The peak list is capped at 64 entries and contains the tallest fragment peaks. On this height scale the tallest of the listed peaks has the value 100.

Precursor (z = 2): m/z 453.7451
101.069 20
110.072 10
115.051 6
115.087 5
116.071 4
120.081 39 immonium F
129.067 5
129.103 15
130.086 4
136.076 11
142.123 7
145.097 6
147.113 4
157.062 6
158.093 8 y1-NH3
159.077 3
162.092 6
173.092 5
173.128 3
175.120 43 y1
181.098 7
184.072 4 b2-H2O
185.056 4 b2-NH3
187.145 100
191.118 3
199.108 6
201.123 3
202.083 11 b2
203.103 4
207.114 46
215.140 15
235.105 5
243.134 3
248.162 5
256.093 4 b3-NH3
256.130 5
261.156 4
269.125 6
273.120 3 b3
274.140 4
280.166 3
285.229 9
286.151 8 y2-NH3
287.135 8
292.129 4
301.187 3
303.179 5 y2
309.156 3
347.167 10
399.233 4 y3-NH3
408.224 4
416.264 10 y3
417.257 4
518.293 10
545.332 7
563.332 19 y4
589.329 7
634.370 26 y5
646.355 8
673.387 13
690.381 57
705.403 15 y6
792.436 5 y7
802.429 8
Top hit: NSAAFLQR 99%
Mods: none
Calculated mass: 905.4719 Da
Precursor mass error: +4.1 ppm
Bond coverage: 7 of 7
Order taken from the database: none

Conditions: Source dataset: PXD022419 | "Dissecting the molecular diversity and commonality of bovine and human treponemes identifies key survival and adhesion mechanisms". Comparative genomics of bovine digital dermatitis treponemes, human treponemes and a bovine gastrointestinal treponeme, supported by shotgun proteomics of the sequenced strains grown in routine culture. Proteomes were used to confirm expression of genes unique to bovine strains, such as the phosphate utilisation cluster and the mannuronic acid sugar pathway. Recorded for this sample: material: cell pellet. Peptides were produced with trypsin as the protease. Analysis was carried out on Q Exactive.